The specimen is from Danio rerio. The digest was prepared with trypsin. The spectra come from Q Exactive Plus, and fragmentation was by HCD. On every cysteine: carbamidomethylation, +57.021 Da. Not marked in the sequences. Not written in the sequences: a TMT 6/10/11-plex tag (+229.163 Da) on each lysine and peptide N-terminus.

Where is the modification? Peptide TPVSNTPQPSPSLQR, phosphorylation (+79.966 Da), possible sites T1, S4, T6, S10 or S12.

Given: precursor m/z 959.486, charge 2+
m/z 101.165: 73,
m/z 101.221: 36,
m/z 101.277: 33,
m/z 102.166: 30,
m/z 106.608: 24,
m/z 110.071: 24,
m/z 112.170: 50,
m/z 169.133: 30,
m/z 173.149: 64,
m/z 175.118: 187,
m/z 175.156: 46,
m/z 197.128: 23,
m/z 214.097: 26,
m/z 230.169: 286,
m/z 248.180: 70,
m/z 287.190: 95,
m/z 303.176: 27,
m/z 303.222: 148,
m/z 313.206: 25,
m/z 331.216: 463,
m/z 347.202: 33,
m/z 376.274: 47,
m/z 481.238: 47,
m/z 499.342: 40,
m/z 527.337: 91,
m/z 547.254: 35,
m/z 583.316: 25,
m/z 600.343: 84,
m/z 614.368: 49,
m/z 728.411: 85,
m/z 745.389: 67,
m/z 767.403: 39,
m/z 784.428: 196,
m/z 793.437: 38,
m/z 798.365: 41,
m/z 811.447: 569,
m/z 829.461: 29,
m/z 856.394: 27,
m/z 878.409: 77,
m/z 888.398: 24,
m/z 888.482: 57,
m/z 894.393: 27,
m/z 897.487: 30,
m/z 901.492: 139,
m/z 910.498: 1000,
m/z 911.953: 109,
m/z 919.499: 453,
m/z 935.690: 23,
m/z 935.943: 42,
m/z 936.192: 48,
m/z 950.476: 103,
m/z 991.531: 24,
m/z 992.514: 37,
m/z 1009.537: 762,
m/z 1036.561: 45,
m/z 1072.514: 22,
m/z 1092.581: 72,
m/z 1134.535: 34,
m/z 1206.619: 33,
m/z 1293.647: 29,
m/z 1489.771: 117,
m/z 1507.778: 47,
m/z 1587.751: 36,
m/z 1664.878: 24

site: T6 | peptide: TPVSNT(+79.97)PQPSPSLQR. The fragment evidence, b4 at 614.368 and b5 at 728.411, agrees with T6 but not with S4. The signal assigned to y7 at 784.428, y9 at 1009.537 and b8 at 1134.535 is compatible with T6 and not with S10. The fragment evidence, b1 at 331.216, b3 at 527.337 and b5 at 728.411, agrees with T6 but not with T1.

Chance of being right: 99%
Peaks accounted for:
internal PV-CO	169.133
y1	175.118
internal PV	197.128
intact tag	230.169
y2	303.176
a1	303.222
b1	331.216
a3	499.342
b3	527.337
y5-NH3	583.316
y5	600.343
b4	614.368
b5	728.411
y14-H3PO4++	745.389
y7-NH3	767.403
y7	784.428
b6-H3PO4	811.447
parent-H3PO4++	910.498
parent-H2O++	950.476
y9-H2O	991.531
y9-NH3	992.514
y9	1009.537
b8-H3PO4	1036.561
y10-H3PO4	1092.581
b8	1134.535
y11-H3PO4	1206.619
y12-H3PO4	1293.647
y14-H3PO4	1489.771
y14	1587.751